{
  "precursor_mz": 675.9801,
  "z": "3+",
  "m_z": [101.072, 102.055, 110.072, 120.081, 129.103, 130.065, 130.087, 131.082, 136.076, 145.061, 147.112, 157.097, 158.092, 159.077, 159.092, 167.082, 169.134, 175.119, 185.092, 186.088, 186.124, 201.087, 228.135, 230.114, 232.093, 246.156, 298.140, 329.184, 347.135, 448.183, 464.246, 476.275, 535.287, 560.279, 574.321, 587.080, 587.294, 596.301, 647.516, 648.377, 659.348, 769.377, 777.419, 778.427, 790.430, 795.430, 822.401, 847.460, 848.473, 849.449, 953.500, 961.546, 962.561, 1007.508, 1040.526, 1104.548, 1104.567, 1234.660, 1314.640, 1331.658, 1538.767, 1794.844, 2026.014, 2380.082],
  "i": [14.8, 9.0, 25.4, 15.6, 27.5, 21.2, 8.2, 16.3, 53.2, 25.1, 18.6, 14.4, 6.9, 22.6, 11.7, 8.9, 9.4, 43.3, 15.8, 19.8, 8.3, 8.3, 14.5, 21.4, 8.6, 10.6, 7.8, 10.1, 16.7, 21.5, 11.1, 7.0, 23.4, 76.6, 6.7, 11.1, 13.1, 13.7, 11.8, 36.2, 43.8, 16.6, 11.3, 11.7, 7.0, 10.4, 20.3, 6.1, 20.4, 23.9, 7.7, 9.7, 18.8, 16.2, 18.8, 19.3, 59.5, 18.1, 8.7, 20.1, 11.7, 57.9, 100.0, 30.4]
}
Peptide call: SGSPC(cam)SVSSHSSAFLATSTR (high)
Precursor error: -1.8 ppm | Matched intensity: 28% | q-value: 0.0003 | Precursor neutral mass: 2024.918 Da | Residues the ladder does not order: S1-G2, P4-C5, S6-H10, S12-A13, T17-T19
Interpreted peaks: 110.072 H immonium; 120.081 F immonium; 145.061 b2; 158.092 y1-NH3; 175.119 y1; 232.093 b3; 464.246 y4; 535.287 y5; 648.377 y6; 769.377 y15++; 777.419 y7-H2O; 795.430 y7; 848.473 y8-H2O; 849.449 y8-NH3; 953.500 y9; 1040.526 y10; 1794.844 y17

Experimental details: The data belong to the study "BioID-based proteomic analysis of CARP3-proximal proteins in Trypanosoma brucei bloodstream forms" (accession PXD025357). The specimen is from Trypanosoma brucei. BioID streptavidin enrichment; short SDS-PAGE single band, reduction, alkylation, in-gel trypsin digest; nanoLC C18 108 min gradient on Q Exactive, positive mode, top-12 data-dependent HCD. Sample conditions: material: cells; time: bloodstream form. Proteins were proteolysed with trypsin. Instrument of acquisition: Q Exactive. Multiply charged fragments may be listed at their singly charged m/z, since the data were charge-deconvoluted.